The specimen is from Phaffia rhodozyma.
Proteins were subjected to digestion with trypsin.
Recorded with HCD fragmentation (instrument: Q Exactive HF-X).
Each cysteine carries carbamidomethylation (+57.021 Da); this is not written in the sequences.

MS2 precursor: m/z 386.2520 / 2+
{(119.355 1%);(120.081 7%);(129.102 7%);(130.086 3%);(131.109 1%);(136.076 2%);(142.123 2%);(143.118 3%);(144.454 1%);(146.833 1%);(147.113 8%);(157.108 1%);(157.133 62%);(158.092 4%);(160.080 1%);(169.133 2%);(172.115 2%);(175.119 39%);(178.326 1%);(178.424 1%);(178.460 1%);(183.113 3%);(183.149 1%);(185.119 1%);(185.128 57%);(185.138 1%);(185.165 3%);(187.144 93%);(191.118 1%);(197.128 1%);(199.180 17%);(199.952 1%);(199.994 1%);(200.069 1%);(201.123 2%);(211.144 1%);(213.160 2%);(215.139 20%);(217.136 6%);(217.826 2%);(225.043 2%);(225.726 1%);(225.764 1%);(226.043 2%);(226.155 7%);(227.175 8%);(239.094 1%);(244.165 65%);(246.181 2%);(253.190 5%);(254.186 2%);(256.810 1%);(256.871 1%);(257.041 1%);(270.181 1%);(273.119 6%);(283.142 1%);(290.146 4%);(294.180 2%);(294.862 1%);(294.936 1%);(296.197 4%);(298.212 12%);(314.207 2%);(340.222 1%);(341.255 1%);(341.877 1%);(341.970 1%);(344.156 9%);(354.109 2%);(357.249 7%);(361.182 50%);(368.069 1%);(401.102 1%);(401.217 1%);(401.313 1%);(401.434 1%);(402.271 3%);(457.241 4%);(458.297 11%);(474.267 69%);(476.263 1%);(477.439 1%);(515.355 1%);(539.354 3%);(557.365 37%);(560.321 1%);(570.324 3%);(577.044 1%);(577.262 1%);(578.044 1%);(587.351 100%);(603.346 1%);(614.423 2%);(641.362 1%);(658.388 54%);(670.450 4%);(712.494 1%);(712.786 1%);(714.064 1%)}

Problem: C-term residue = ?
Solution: K (lysine).

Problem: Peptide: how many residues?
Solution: A total of 7 residues.

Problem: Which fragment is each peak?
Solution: 147.11: y1 | 244.17: y2 | 357.25: y3 | 458.30: y4 | 557.37: y5 | 670.45: y6 | 215.14: b2 | 314.21: b3 | 129.10: y1-H2O | 130.09: y1-NH3 | 226.16: y2-H2O | 340.22: y3-NH3 | 539.35: y5-H2O | 270.18: y5-H2O 2+ | 197.13: b2-H2O | 296.20: b3-H2O | 187.14: a2

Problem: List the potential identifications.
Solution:
- TLVTLPK | confident
Further peaks fit a co-eluting peptide: LALLADR (2+, m/z 386.24): 175.12: y1 | 185.13: b2 | 290.15: y2 | 298.21: b3 | 361.18: y3 | 474.27: y4 | 587.35: y5 | 658.39: y6